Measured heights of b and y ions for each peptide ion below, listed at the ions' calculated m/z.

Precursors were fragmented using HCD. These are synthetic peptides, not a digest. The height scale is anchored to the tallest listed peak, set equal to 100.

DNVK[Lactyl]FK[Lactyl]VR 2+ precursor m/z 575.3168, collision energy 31
(175.119 32) y(1); (230.077 100) b(2)
(274.187 12) y(2); (329.146 18) b(3)
(411.248 5) y(5) 2+; (460.782 1) y(6) 2+
(474.303 21) y(3); (529.262 4) b(4)
(621.372 61) y(4); (821.488 33) y(5)
(920.556 2) y(6)

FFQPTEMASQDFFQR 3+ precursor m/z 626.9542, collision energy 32
(175.119 46) y(1); (295.144 30) b(2)
(299.161 3) y(4) 2+; (303.178 27) y(2)
(356.674 4) y(5) 2+; (420.704 3) y(6) 2+
(423.203 40) b(3); (450.246 49) y(3)
(464.220 2) y(7) 2+; (520.255 3) b(4)
(565.258 1) y(9) 2+; (597.314 85) y(4)
(621.303 13) b(5); (712.341 100) y(5)
(750.346 22) b(6); (840.400 52) y(6)
(866.393 1) y(14) 2+; (881.386 10) b(7)
(927.432 68) y(7); (952.423 7) b(8)
(998.469 27) y(8); (1039.455 2) b(9)
(1129.510 14) y(9); (1258.552 3) y(10)
(1359.600 4) y(11)

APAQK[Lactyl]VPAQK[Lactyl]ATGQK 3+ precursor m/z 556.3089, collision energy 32
(147.113 97) y(1); (169.097 14) b(2)
(252.642 2) y(5) 2+; (275.171 4) y(2)
(284.658 24) b(5) 2+; (332.193 10) y(3)
(334.192 1) b(6) 2+; (382.719 22) b(7) 2+
(416.730 9) y(7) 2+; (418.237 18) b(8) 2+
(433.241 30) y(4); (482.267 6) b(9) 2+
(500.775 24) y(9) 2+; (504.278 68) y(5)
(550.309 2) y(10) 2+; (568.309 39) b(5)
(582.325 4) b(10) 2+; (650.367 27) y(11) 2+
(667.377 100) b(6); (668.367 38) b(12) 2+
(704.394 60) y(6); (832.452 24) y(7)
(835.467 18) b(8); (903.489 14) y(8)
(963.526 17) b(9); (1000.542 14) y(9)

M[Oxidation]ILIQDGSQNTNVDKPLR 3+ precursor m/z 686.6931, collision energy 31
(175.119 72) y(1); (193.132 1) y(3) 2+
(257.179 2) y(4) 2+; (261.127 82) b(2)
(288.203 13) y(2); (314.692 1) y(5) 2+
(364.227 3) y(6) 2+; (374.211 100) b(3)
(385.256 49) y(3); (471.772 4) y(8) 2+
(487.295 4) b(4); (513.351 45) y(4)
(528.793 8) y(9) 2+; (592.823 5) y(10) 2+
(628.378 22) y(5); (636.339 2) y(11) 2+
(664.849 37) y(12) 2+; (722.363 39) y(13) 2+
(727.446 9) y(6); (730.380 3) b(6)
(786.392 24) y(14) 2+; (787.402 11) b(7)
(837.412 5) b(15) 2+; (841.489 15) y(7)
(842.934 59) y(15) 2+; (885.938 4) b(16) 2+
(899.476 32) y(16) 2+; (942.537 16) y(8)
(1056.580 13) y(9); (1116.535 1) b(10)
(1184.638 8) y(10); (1271.670 1) y(11)
(1328.692 6) y(12); (1443.719 12) y(13)
(1571.777 1) y(14)